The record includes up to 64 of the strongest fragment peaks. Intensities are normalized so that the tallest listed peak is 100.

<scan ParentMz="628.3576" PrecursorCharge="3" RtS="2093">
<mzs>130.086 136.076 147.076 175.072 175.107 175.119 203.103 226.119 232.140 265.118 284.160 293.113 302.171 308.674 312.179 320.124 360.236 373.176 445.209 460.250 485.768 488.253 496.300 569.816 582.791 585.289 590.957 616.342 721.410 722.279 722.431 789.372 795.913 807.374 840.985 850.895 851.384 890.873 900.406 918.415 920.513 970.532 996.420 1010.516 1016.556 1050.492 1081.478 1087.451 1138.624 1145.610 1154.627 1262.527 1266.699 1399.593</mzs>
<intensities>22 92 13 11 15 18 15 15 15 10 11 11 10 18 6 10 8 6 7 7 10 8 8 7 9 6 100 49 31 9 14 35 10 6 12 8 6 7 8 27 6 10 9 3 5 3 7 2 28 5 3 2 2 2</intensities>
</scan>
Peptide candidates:
1) TTSTLLKPAPSGLPSERK: 90%
Chemical formula: C82H143N23O27 | Precursor error: -0.7 ppm | Intensity explained: 28% | Bond coverage: 6 of 17 | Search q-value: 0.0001 | From protein: Integrator complex subunit 1 (Ints1, Q6P4S8) | Location: 41-58 | Protein's organism: Mus musculus | Precursor neutral mass: 1882.051 Da | Residues the ladder does not order: S3-L6, P8-A9, P10-G12, P14-K18
What each peak is: [(130.086, "y(1)-NH3"), (175.107, "a(2)"), (203.103, "b(2)"), (284.160, "int STL-H2O"), (302.171, "int STL"), (308.674, "y(5)^2"), (373.176, "b(4)-H2O"), (485.768, "y(9)^2"), (569.816, "y(11)^2"), (616.342, "y(5)"), (840.985, "y(16)^2"), (970.532, "y(9)"), (1138.624, "y(11)"), (1154.627, "b(12)"), (1266.699, "y(12)")]
Further peaks fit a co-eluting peptide: SSEPVREDSSGMHHENQTYPPYSPQAQPQAIHR, charge 6, m/z 627.63; its peaks: b(2) 175.072, y(1) 175.119, y(2) 312.179, y(4) 496.300, y(6) 721.410, b(8) 900.406, y(10) 1145.610, b(12) 1262.527, b(13) 1399.593

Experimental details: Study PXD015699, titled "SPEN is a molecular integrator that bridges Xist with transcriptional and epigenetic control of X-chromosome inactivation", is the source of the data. Organism of origin: Mus musculus. Nuclear extracts from 50 million cells, sonication and Benzonase digestion, overnight GFP-trap magnetic agarose immunoprecipitation, five washes. Sample conditions: material: nuclear extract; extract: GFP-trap immunoprecipitate. Digested with trypsin. Fragmentation: HCD; instrument: Q Exactive HF-X.